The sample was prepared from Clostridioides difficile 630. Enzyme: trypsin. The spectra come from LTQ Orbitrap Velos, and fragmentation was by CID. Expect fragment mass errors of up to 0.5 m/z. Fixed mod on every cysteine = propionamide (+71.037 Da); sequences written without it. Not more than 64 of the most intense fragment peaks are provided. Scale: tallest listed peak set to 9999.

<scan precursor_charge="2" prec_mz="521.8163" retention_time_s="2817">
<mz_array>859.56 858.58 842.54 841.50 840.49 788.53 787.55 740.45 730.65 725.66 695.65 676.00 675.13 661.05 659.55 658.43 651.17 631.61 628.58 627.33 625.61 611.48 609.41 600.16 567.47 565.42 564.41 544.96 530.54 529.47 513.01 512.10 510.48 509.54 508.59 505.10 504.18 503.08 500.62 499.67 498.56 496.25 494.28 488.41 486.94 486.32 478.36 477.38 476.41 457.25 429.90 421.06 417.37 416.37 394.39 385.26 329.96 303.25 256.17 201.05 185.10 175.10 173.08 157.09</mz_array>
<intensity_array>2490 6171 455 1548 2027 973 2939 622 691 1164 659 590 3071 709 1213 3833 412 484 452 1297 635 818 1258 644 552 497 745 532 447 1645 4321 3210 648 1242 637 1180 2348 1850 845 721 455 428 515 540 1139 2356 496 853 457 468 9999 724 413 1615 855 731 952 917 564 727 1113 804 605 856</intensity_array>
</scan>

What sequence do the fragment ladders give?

From precursor m/z 521.8163 and charge 2+, the neutral mass comes to 1041.618 Da.

y ions in order from the C-terminus, measured from water plus a proton (19.018):
y1 175.10: +156.08 = R
y2 303.25: +128.15 = K/Q
y3 416.37: +113.12 = L/I
y4 529.47: +113.10 = L/I
y5 658.43: +128.96 = E
y6 787.55: +129.12 = E
y7 858.58: +71.03 = A
The last y ion falls 184.05 short of MH+, which corresponds to tentatively A + L/I, or P + S, order unknown

The b-ion series, read from the N-terminus, with a start of 1.007 (one proton):
b2 185.10: +184.09 = tentatively A + L/I, or P + S, order unknown
b3 256.17: +71.07 = A
b4 385.26: +129.09 = E
b6 627.33: +242.07 = tentatively E + L/I, or K/Q + N, order unknown
b7 740.45: +113.12 = L/I
MH+ less water exceeds the last b ion by 284.16, corresponding to tentatively F + H, or H + M(+15.99), or K/Q + R, order unknown

Reading, N- to C-terminus: {184.09}AEELL(K/Q)R (unresolved stretches are given as masses). I and L are not distinguished.

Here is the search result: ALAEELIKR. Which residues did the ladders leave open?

The gap of 184.09 is AL, calculated 184.121.
Whole peptide: calculated 1041.618 Da, measured 1041.618.

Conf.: 0.99
Interpreted peaks: 175.10 y1, 303.25 y2, 416.37 y3, 529.47 y4, 658.43 y5, 329.96 y5(2+), 787.55 y6, 394.39 y6(2+), 858.58 y7, 429.90 y7(2+), 185.10 b2, 256.17 b3, 385.26 b4, 627.33 b6, 740.45 b7, 496.25 b5-H2O, 609.41 b6-H2O, 157.09 y1-H2O or a2, 486.32 y8(2+) or a5, 513.01 precursor-H2O(2+), 417.37 y3 13C, 530.54 y4 13C, 659.55 y5 13C, 788.53 y6 13C, 859.56 y7 13C